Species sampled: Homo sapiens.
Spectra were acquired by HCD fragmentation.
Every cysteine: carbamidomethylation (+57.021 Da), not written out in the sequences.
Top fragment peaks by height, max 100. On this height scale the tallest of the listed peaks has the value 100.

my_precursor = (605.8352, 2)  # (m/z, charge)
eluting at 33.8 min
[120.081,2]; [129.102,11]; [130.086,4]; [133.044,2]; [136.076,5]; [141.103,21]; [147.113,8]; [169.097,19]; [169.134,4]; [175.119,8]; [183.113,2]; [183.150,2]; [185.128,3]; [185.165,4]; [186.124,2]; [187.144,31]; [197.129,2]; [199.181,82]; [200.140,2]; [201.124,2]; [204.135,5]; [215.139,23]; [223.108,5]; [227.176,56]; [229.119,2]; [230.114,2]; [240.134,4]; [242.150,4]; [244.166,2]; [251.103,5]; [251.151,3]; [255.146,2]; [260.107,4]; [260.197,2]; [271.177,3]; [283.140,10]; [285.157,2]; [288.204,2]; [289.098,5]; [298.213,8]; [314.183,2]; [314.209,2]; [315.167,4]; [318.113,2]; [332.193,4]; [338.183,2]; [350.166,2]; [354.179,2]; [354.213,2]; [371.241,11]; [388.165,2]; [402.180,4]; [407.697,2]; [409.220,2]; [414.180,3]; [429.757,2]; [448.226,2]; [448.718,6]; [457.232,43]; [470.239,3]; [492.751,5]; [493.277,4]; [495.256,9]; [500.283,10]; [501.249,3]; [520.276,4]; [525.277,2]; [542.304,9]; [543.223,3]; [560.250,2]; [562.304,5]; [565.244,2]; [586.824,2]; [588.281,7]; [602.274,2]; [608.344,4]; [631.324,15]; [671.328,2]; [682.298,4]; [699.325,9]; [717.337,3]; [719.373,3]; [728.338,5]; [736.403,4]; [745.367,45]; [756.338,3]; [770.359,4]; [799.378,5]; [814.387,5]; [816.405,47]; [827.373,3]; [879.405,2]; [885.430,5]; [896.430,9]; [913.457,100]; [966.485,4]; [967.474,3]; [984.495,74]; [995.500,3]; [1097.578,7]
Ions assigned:
| m/z | ion |
|---|---|
| 215.139 | y2 |
| 371.241 | y3 |
| 500.283 | y4 |
| 631.324 | y5 |
| 745.367 | y6 |
| 816.405 | y7 |
| 913.457 | y8 |
| 457.232 | y8^2 |
| 984.495 | y9 |
| 492.751 | y9^2 |
| 1097.578 | y10 |
| 227.176 | b2 |
| 298.213 | b3 |
| 197.129 | y2-H2O |
| 354.213 | y3-NH3 |
| 728.338 | y6-NH3 |
| 799.378 | y7-NH3 |
| 896.430 | y8-NH3 |
| 448.226 | y8-H2O^2 |
| 448.718 | y8-NH3^2 |
| 966.485 | y9-H2O |
| 967.474 | y9-NH3 |
| 199.181 | a2 |
| 141.103 | internal-AP-CO |
| 169.097 | internal-AP |
| 185.128 | internal-IA |
| 240.134 | internal-APA |
| 283.140 | internal-PAN |
| 354.179 | internal-APAN |
| 414.180 | internal-PANM |
| 543.223 | internal-PANME |
| 699.325 | internal-PANMER |
Likeliest peptide: IIAPANMERPV
Estimated confidence: 0.99
Modifications: none
Monoisotopic mass: 1209.6540 Da
Precursor mass error: +1.5 ppm
Protein: Abl interactor 1 (ABI1, Q8IZP0)
Residues the ladder does not order: P10-V11